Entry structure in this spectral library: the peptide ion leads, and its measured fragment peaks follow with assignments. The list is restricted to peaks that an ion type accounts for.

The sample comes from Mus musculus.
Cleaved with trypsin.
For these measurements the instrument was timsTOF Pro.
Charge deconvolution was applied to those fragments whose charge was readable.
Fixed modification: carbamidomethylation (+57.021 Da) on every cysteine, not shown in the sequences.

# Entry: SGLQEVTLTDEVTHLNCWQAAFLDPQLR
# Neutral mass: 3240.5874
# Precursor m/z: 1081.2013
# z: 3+
386.20,8 <b4>
513.31,44 <y4>
515.24,28 <b5>
614.31,45 <b6>
628.33,72 <y5>
715.36,27 <b7>
741.43,12 <y6>
752.88,12 <y12^2+>
810.43,21 <b8-H2O>
828.45,14 <b8>
888.50,10 <y7>
934.95,8 <y15^2+>
1030.59,16 <y9>
1075.52,11 <precursor-NH3^3+>
1106.51,10 <b19^2+>
1158.61,9 <y10>
1207.59,22 <y20^2+>
2283.05,17 <b20>
2313.11,27 <y19>
2414.15,43 <y20>
2727.38,29 <y23>
2856.40,22 <y24>
3241.61,100 <precursor>
Reliability: almost certain

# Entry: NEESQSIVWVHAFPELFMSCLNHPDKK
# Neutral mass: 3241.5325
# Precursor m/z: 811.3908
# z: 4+
373.13,12 <b3>
423.22,6 <internal WVH>
460.16,8 <b4>
487.28,30 <y4>
571.19,12 <b5-NH3>
624.34,6 <y5>
858.41,8 <y14^2+>
1011.51,6 <y8>
1036.00,15 <y17^2+>
1081.53,6 <y9-NH3>
1098.54,18 <y9>
1229.58,10 <y10>
2170.08,20 <y18>
2356.13,33 <y19>
2455.21,29 <y20>
2568.28,15 <y21>
2655.32,70 <y22>
2783.38,26 <y23>
2852.40,16 <y24-H2O>
2870.42,100 <y24>
2999.45,93 <y25>
Reliability: almost certain